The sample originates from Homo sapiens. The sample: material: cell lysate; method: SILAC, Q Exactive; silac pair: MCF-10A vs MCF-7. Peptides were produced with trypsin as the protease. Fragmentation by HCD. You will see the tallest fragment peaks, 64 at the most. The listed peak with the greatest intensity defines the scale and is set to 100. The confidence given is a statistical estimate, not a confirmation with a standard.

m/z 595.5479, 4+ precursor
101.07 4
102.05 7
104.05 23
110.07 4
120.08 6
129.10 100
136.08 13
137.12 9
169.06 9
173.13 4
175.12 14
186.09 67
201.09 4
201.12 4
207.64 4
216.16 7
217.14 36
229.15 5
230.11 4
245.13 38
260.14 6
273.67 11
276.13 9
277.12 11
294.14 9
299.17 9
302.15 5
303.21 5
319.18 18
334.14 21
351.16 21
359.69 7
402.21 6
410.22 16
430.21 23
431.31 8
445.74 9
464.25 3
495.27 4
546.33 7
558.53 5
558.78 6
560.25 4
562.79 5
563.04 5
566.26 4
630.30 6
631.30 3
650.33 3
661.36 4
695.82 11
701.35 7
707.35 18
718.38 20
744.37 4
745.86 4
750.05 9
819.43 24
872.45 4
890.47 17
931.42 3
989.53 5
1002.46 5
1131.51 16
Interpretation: MKGDYYRYLAEVATGDDKKR
Match confidence: 0.99
Precursor error: -2.7 ppm
Cleavages seen: 12 of 19
Source protein: 14-3-3 protein sigma (SFN, P31947)
Position in protein: 123-142
Organism: Homo sapiens
Marked peaks: 102.05 (immonium E) | 104.05 (immonium M) | 136.08 (immonium Y) | 175.12 (y1+) | 207.64 (y3-NH3++) | 216.16 (y3++) | 230.11 (internal-ATG) | 260.14 (b2+) | 273.67 (y4++) | 303.21 (y2+) | 359.69 (y6++) | 410.22 (y7++) | 431.31 (y3+) | 445.74 (y8++) | 495.27 (y9++) | 546.33 (y4+) | 562.79 (y19++++) | 563.04 (y19++++ 13C) | 631.30 (b10++) | 661.36 (y5+) | 695.82 (b11++) | 701.35 (y6-NH3+) | 707.35 (y18+++) | 718.38 (y6+) | 750.05 (y19+++) | 819.43 (y7+) | 872.45 (y8-H2O+) | 890.47 (y8+) | 989.53 (y9+)